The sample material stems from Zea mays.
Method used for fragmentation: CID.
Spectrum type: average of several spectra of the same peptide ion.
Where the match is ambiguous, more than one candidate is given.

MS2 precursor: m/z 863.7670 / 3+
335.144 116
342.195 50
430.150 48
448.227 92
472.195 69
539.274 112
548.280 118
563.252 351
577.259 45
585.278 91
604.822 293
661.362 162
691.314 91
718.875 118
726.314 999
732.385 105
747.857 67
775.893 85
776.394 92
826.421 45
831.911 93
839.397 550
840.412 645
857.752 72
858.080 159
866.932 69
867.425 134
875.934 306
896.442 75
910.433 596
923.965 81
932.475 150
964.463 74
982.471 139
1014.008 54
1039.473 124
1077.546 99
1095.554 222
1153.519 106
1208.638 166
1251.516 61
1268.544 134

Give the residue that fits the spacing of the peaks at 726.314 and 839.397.
The two peaks differ by 113.083; this matches leucine or isoleucine (L/I), residue mass 113.084.

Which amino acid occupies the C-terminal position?
It is arginine (R).

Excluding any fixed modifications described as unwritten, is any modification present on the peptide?
Yes, list carbamidomethylation on C21.

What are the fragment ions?
y2 at 335.144; int LLD at 342.195; int DNEA at 430.150; y3 at 448.227; int LDNE at 472.195; b10-H2O^2 at 539.274; b10^2 at 548.280; y4 at 563.252; y9^2 at 577.259; b11^2 at 604.822; b12^2 at 661.362; y11^2 at 691.314; b13^2 at 718.875; y5 at 726.314; y12^2 at 747.857; b14^2 at 775.893; b14^2 M+1 at 776.394; b15-NH3^2 at 831.911; y6 at 839.397; b15^2 at 840.412; prec-H2O^3 at 857.752; prec-NH3^3 at 858.080; b16-H2O^2 at 866.932; b16-NH3^2 at 867.425; b16^2 at 875.934; y7 at 910.433; b17-NH3^2 at 923.965; b17^2 at 932.475; b9-H2O at 964.463; b9 at 982.471; b18^2 at 1014.008; y8 at 1039.473; b10-H2O at 1077.546; b10 at 1095.554; y9 at 1153.519; b11 at 1208.638; y10-NH3 at 1251.516; y10 at 1268.544

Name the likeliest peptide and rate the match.
* SLLEHTDVSILLDNEAIYDIC(cam)R [99%]